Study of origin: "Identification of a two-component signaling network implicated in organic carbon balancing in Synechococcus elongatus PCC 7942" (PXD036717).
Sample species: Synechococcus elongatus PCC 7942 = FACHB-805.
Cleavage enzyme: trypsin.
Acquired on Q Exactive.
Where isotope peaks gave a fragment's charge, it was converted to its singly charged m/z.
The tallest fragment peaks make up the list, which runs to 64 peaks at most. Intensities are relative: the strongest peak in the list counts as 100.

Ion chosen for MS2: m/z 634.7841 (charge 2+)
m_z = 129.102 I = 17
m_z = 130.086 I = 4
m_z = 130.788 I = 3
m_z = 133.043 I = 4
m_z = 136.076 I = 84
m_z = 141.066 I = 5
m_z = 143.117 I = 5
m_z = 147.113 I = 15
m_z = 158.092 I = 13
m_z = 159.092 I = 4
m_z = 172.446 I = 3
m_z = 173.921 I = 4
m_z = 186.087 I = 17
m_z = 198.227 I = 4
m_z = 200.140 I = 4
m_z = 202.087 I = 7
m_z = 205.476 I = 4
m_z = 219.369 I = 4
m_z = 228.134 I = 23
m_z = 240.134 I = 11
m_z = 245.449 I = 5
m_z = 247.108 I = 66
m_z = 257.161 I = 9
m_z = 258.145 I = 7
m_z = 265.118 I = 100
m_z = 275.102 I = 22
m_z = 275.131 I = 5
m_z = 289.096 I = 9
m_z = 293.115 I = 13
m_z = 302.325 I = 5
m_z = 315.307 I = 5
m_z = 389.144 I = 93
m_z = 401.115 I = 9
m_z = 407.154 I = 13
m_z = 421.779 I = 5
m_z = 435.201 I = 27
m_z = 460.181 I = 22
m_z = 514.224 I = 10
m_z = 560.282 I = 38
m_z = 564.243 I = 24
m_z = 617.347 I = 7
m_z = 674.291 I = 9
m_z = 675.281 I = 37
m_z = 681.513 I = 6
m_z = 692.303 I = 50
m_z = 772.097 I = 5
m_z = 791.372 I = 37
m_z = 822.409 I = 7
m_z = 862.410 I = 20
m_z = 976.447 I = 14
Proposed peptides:
1. EYNAVQEC(+57.02)QK, firm, 99%
Calculated mass: 1267.5503 Da
Error: +2.6 ppm
Intensity explained: 75%
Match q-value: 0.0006
Measured neutral mass: 1267.554 Da
Stretches of unproven order: E1-Y2, C8-Q9
Assigned peaks:
m_z = 129.102 I = 17 id = y(1)-H2O
m_z = 130.086 I = 4 id = y(1)-NH3
m_z = 130.788 I = 3 id = none
m_z = 133.043 I = 4 id = imm C(cam)
m_z = 136.076 I = 84 id = imm Y
m_z = 141.066 I = 5 id = none
m_z = 143.117 I = 5 id = none
m_z = 147.113 I = 15 id = y(1)
m_z = 158.092 I = 13 id = internal NA-CO
m_z = 159.092 I = 4 id = none
m_z = 172.446 I = 3 id = none
m_z = 173.921 I = 4 id = none
m_z = 186.087 I = 17 id = internal NA
m_z = 198.227 I = 4 id = none
m_z = 200.140 I = 4 id = internal VQ-CO
m_z = 202.087 I = 7 id = none
m_z = 205.476 I = 4 id = none
m_z = 219.369 I = 4 id = none
m_z = 228.134 I = 23 id = internal VQ
m_z = 240.134 I = 11 id = none
m_z = 245.449 I = 5 id = none
m_z = 247.108 I = 66 id = none
m_z = 257.161 I = 9 id = y(2)-H2O
m_z = 258.145 I = 7 id = y(2)-NH3
m_z = 265.118 I = 100 id = a(2)
m_z = 275.102 I = 22 id = b(2)-H2O
m_z = 275.131 I = 5 id = none
m_z = 289.096 I = 9 id = internal C(+57.02)Q
m_z = 293.115 I = 13 id = b(2)
m_z = 302.325 I = 5 id = none
m_z = 315.307 I = 5 id = none
m_z = 389.144 I = 93 id = b(3)-H2O
m_z = 401.115 I = 9 id = none
m_z = 407.154 I = 13 id = b(3)
m_z = 421.779 I = 5 id = none
m_z = 435.201 I = 27 id = y(3)
m_z = 460.181 I = 22 id = b(4)-H2O
m_z = 514.224 I = 10 id = none
m_z = 560.282 I = 38 id = none
m_z = 564.243 I = 24 id = y(4)
m_z = 617.347 I = 7 id = none
m_z = 674.291 I = 9 id = y(5)-H2O
m_z = 675.281 I = 37 id = y(5)-NH3
m_z = 681.513 I = 6 id = none
m_z = 692.303 I = 50 id = y(5)
m_z = 772.097 I = 5 id = none
m_z = 791.372 I = 37 id = y(6)
m_z = 822.409 I = 7 id = none
m_z = 862.410 I = 20 id = y(7)
m_z = 976.447 I = 14 id = y(8)